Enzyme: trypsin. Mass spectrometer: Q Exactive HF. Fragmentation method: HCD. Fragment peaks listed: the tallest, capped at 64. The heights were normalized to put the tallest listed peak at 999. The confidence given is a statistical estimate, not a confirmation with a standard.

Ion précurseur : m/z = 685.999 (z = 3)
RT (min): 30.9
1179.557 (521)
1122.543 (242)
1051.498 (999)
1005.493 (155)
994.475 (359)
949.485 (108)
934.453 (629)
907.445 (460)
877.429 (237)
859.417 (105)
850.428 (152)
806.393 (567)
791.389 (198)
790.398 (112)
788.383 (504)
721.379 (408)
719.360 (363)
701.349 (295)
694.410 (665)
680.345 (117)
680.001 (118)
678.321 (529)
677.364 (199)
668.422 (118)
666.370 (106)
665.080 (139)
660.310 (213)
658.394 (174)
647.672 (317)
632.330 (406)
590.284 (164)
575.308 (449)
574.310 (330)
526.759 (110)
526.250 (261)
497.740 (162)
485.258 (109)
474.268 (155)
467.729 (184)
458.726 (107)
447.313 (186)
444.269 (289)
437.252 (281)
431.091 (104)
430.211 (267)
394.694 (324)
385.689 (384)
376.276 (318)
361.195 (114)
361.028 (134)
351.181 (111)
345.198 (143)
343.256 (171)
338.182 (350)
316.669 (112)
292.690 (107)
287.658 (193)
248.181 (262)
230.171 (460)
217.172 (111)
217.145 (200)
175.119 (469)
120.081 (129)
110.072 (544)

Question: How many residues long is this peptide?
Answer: Length: 18 residues.

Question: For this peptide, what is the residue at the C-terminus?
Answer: Arginine, i.e. R.

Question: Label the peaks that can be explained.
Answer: [(110.072, "immonium H"), (120.081, "immonium F"), (175.119, "y1"), (230.171, "cleaved tag"), (287.658, "y4++"), (338.182, "y2"), (345.198, "b1"), (361.195, "y5++"), (437.252, "y3"), (444.269, "b2"), (497.740, "y8++"), (526.250, "y9++"), (574.310, "y4"), (575.308, "b3"), (590.284, "y11++"), (632.330, "b4"), (660.310, "y13-H2O++"), (680.001, "parent-H2O+++"), (701.349, "b5-H2O"), (719.360, "b5"), (721.379, "y5"), (788.383, "b6-H2O"), (806.393, "b6"), (850.428, "y6"), (859.417, "b7-H2O"), (877.429, "b7"), (907.445, "y7"), (934.453, "b8"), (994.475, "y8"), (1005.493, "b9"), (1051.498, "y9"), (1122.543, "y10"), (1179.557, "y11")]

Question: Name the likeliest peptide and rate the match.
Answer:
  (+229.16)-DVMGSSAGAGSGEFHVYR (confidence 99%)